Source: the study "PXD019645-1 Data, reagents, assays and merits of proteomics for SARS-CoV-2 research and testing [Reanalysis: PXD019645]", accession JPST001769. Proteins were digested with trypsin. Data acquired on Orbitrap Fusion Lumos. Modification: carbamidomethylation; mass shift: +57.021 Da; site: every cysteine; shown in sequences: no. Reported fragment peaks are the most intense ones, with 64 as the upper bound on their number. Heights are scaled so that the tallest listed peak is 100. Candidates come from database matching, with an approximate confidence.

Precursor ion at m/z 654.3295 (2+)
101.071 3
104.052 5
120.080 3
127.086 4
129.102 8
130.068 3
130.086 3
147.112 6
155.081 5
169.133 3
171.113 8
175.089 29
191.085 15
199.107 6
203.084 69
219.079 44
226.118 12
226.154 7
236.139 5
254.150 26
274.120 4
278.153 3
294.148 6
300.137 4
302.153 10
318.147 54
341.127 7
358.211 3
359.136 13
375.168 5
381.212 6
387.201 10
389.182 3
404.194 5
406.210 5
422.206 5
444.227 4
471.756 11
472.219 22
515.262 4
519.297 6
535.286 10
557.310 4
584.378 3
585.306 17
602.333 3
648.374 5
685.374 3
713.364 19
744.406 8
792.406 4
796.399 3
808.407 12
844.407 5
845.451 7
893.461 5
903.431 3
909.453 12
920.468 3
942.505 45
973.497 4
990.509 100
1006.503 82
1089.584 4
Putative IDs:
1) M(ox)AVPTCLLQMK, more likely than not
2) MAVPTCLLQM(ox)K, less likely
The doubt is over which residue is modified.
Explained peaks for the leading candidate: imm(Q) at 101.07 | imm(M) at 104.05 | y1-H2O at 129.10 | y1-NH3 at 130.09 | y1 at 147.11 | b2-CH4SO at 155.08 | a2 at 191.09 | b2 at 219.08 | b3-CH4SO at 254.15 | y2 at 278.15 | b3-H2O at 300.14 | b3 at 318.15 | int. PTC-H2O at 341.13 | int. PTC at 359.14 | int. TCL at 375.17 | y3-NH3 at 389.18 | y3 at 406.21 | int. PTCL at 472.22 | int. CLLQ at 515.26 | y4 at 519.30 | int. PTCLL at 585.31 | int. PTCLLQ at 713.36 | y6 at 792.41 | y7 at 893.46 | y8 at 990.51 | y9 at 1089.58